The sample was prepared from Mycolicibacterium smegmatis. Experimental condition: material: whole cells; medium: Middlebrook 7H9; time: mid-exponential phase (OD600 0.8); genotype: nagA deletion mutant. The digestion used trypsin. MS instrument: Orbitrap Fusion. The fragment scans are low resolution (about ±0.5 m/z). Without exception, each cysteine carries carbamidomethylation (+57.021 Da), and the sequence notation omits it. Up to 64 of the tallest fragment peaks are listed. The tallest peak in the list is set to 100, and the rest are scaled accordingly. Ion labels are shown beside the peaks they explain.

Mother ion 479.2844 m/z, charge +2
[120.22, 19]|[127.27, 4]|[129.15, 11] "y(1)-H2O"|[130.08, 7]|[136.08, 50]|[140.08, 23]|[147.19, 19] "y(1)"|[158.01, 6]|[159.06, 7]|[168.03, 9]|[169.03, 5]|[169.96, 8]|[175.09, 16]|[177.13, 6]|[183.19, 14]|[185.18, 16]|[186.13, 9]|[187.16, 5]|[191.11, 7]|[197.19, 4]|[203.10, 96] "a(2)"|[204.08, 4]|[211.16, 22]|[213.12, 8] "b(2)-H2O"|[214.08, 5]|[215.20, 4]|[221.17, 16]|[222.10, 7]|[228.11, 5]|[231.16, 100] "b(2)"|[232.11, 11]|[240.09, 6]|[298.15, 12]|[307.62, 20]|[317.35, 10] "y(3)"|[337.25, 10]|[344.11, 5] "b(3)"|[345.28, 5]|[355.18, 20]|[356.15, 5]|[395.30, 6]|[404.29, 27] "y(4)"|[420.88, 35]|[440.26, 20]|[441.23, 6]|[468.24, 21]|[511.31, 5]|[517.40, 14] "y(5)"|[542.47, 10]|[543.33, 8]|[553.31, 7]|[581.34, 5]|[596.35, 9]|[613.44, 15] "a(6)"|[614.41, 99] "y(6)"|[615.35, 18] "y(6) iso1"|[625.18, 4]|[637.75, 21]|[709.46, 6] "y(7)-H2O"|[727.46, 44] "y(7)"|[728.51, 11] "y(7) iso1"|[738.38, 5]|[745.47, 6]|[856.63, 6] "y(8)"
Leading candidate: TELPLSGIK
Certainty: 98%
Modifications: none
Mass error: -0.0 ppm
Intensity explained: 48%
Bonds covered: 7 of 8
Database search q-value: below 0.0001
Precursor neutral mass: 956.554 Da